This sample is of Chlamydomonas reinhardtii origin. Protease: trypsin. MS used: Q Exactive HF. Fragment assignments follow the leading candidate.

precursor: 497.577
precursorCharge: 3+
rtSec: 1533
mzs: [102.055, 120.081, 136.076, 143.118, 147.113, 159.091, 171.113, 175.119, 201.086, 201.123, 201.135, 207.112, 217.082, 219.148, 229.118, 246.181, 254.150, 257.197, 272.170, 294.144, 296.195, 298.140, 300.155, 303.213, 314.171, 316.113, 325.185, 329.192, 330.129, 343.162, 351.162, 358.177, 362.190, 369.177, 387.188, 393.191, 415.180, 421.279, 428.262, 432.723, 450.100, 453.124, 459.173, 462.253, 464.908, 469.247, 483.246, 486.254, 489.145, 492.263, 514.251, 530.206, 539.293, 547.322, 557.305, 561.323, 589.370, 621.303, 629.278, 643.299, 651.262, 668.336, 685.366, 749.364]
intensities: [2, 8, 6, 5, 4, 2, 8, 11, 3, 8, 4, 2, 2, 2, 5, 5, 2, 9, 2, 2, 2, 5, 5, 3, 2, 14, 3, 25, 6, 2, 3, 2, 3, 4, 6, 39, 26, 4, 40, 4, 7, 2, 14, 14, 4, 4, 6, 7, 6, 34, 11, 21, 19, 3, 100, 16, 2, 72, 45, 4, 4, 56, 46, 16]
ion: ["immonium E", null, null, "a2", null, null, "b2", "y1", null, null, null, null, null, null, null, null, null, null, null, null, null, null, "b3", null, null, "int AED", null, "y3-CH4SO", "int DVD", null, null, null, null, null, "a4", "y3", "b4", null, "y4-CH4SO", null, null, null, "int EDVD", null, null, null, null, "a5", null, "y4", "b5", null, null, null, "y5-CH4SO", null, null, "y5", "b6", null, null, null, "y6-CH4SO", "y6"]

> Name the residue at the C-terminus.
R = arginine.

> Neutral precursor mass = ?
Take the m/z, subtract 1.00728, multiply what remains by 3, and you get 1489.709 Da.

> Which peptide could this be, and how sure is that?
1. VAEDVDLQEVAM(+15.99)R - 99%

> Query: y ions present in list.
y1, y3, y4, y5 and y6.